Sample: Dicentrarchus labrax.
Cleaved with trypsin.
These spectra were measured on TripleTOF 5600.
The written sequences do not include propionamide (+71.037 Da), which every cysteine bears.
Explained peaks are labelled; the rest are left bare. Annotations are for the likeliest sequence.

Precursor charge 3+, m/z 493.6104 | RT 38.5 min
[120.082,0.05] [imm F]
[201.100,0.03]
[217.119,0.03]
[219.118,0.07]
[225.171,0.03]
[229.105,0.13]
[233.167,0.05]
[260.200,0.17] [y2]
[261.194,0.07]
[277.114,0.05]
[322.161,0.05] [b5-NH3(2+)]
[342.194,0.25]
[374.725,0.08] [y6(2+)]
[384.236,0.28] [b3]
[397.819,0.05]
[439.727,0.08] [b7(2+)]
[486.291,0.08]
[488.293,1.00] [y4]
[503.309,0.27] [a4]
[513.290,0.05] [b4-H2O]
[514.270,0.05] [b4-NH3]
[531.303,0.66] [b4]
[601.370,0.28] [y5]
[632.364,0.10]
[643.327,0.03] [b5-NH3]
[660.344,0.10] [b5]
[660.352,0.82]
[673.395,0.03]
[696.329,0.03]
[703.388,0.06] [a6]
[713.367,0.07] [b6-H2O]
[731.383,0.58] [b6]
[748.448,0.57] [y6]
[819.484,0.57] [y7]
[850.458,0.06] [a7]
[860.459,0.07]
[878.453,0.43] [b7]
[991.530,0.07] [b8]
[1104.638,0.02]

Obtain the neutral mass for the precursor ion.
First m/z − 1.00728, then × 3: 1477.809 Da.

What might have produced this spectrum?
RLNFEAFLPMLK (very high, 99%)

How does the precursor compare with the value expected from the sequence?
Calculated m/z: 493.6111; error: -1.5 ppm.